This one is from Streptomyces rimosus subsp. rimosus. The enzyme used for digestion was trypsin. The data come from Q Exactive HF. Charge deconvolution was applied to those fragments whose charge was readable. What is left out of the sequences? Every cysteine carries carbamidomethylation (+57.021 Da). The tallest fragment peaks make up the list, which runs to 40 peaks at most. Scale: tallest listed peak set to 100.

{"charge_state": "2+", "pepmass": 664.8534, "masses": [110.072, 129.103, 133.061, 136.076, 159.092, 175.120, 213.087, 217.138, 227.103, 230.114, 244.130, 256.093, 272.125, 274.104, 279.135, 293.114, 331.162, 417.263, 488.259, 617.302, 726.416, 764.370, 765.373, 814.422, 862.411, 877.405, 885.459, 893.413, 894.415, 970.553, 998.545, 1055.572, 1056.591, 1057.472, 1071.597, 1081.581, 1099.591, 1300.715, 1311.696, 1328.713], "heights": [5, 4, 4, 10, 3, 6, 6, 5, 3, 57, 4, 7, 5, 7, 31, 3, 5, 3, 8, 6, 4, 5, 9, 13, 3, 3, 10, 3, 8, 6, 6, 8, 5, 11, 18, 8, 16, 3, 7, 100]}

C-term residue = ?
It is asparagine (N).

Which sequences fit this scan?
IFRPNADALTPN - secure, 99%

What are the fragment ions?
230.114	y2+
1071.597	a10+
1099.591	b10+
814.422	b7+
885.459	b8+
1081.581	b10-H2O+
213.087	y2-NH3+
998.545	b9+
970.553	a9+
331.162	y3+
133.061	y1+
417.263	b3+

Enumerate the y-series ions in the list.
y1, y2 and y3.

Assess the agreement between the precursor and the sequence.
We calculate m/z 664.8515, so the error is +2.9 ppm.